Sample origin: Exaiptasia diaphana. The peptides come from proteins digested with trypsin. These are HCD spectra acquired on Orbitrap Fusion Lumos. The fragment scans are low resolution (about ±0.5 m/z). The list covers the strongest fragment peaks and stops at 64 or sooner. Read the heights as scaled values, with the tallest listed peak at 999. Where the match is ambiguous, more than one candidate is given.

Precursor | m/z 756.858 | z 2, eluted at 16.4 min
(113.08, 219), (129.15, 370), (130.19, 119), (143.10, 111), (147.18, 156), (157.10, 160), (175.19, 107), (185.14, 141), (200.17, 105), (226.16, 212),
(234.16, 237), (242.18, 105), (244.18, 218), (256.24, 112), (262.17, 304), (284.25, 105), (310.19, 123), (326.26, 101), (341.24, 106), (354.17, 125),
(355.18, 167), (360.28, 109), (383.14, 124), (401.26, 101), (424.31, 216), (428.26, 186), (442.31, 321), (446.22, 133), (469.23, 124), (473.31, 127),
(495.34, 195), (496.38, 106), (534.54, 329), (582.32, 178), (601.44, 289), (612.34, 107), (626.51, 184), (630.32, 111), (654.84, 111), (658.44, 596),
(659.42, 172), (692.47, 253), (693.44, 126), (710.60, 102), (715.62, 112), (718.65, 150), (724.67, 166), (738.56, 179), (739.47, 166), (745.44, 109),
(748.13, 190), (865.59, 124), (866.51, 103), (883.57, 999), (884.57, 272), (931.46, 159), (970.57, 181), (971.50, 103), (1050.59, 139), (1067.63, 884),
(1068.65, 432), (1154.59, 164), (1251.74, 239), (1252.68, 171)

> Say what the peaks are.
[(129.15, "y1-H2O"), (147.18, "y1"), (234.16, "a2"), (244.18, "b2-H2O"), (262.17, "b2"), (341.24, "b3-H2O"), (360.28, "y3"), (428.26, "b4-H2O"), (442.31, "y9++"), (446.22, "b4"), (534.54, "y11++"), (601.44, "y6"), (612.34, "b6-H2O"), (626.51, "y13++"), (630.32, "b6"), (658.44, "y7"), (659.42, "y7 M+1"), (748.13, "prec-H2O++"), (883.57, "y9"), (884.57, "y9 M+1"), (970.57, "y10"), (971.50, "y10 M+1"), (1050.59, "y11-NH3"), (1067.63, "y11"), (1068.65, "y11 M+1"), (1154.59, "y12"), (1251.74, "y13"), (1252.68, "y13 M+1")]

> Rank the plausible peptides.
1. [Carbamidomethyl]-M[Oxidation]GPSPSPQGPGSNVK (prob. 0.85)

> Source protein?
Uncharacterized protein (A0A913WW47), residues 176 to 190.

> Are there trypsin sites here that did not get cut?
No missed cleavages.